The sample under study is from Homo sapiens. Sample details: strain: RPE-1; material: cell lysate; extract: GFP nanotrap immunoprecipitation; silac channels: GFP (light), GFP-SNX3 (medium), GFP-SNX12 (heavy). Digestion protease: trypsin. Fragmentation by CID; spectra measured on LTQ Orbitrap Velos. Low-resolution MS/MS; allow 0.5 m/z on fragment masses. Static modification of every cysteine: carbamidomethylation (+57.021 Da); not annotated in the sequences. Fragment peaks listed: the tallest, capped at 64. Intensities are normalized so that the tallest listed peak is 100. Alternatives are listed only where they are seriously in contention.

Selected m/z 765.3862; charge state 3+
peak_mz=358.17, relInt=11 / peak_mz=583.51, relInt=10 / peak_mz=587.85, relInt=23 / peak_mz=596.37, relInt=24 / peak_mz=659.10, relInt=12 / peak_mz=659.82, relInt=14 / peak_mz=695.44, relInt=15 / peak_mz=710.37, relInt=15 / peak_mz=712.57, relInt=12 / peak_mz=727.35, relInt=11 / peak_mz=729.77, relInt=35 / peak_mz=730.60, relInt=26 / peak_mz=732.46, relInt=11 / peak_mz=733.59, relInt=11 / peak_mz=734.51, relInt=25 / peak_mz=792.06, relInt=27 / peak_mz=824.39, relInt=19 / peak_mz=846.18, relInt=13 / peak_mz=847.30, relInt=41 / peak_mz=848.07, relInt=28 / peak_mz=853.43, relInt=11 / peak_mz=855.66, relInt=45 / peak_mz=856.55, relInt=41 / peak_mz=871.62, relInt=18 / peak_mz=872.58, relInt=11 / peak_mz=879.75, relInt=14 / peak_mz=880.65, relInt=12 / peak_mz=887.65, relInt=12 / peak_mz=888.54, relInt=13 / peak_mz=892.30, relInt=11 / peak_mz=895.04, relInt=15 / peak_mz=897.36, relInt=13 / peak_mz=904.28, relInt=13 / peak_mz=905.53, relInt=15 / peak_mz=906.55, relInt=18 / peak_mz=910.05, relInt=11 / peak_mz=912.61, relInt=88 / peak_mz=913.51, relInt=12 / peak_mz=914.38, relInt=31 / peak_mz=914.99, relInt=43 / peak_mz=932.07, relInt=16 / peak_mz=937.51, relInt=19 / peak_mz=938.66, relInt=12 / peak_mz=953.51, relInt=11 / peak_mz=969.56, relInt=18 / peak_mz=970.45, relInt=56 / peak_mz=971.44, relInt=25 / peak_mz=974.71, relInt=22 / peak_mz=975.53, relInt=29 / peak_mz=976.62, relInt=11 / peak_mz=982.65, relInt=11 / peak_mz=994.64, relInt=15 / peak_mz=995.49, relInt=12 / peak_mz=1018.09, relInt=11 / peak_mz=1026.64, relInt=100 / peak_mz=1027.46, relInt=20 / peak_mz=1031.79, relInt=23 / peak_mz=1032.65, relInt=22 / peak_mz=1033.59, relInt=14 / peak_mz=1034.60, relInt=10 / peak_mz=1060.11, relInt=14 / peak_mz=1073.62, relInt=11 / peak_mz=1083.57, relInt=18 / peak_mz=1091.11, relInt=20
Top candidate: LEDLLQDSM[Oxidation]DEK[Label:13C(6)15N(2)]EQLIQSK[Label:13C(6)15N(2)] - 99%
Formula: C83[13C]12H160N20[15N]4O38S
Precursor mass error: +1.6 ppm
Matched intensity: 30%
Bonds covered: 11 of 18
From protein: Microtubule-actin cross-linking factor 1, isoforms 1/2/3/4/5 (MACF1, Q9UPN3)
Protein's organism: Homo sapiens
Residues whose order the peaks leave open: M9-K12, E13-Q14, I16-K19
Matched peaks: 596.37 y(5), 853.43 y(7), 734.51 y(12)²⁺, 792.06 y(13)²⁺, 855.66 y(14)²⁺, 912.61 y(15)²⁺, 1026.64 y(17)²⁺, 1091.11 y(18)²⁺, 358.17 b(3), 914.38 b(8), 906.55 b(15)²⁺, 712.57 b(6) or b(12)-H2O²⁺